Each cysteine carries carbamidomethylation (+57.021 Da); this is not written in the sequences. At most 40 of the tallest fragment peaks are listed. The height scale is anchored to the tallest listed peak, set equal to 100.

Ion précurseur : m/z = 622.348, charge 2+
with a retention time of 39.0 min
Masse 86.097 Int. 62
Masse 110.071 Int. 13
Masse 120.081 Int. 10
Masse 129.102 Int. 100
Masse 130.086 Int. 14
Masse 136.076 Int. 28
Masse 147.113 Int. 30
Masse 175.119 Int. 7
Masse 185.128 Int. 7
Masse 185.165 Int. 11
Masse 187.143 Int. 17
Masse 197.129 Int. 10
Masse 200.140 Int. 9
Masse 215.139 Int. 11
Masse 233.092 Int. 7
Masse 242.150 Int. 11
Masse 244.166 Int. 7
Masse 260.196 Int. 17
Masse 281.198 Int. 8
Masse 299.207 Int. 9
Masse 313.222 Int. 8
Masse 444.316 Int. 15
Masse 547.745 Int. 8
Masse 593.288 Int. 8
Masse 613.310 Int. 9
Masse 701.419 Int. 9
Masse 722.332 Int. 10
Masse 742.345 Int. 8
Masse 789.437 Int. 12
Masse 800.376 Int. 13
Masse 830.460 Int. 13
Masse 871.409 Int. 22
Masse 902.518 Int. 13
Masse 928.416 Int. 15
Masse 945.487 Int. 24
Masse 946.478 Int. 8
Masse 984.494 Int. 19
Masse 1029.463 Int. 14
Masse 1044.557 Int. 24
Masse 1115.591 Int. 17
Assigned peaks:
mz,ion
147.113,y1
260.196,y2
444.316,y4
701.419,y7
830.460,y8
945.487,y9
1044.557,y10
1115.591,y11
200.140,b2
299.207,b3
800.376,b8
871.409,b9
984.494,b10
129.102,y1-H2O
130.086,y1-NH3
281.198,b3-H2O
185.128,int. AL
86.097,immonium L/I
Best candidate: KAVDEAADALLK
Confidence: 0.99
Modified residues: none | Formula: C54H94N14O19 | Monoisotopic mass: 1242.6820 Da | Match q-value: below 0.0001 | Species: Mus musculus | Observed mass: 1242.681 Da | Order not fixed by the main ion series: A6-D8
Probable co-eluting peptide: LTTGEEYQFR (2+, m/z 622.30): y1 175.119, b2 215.139, y4 613.310, y5 742.345, y7 928.416, y8 1029.463

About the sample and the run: The sample is from Mus musculus. The peptides come from proteins digested with trypsin. Acquired on Q Exactive HF with HCD.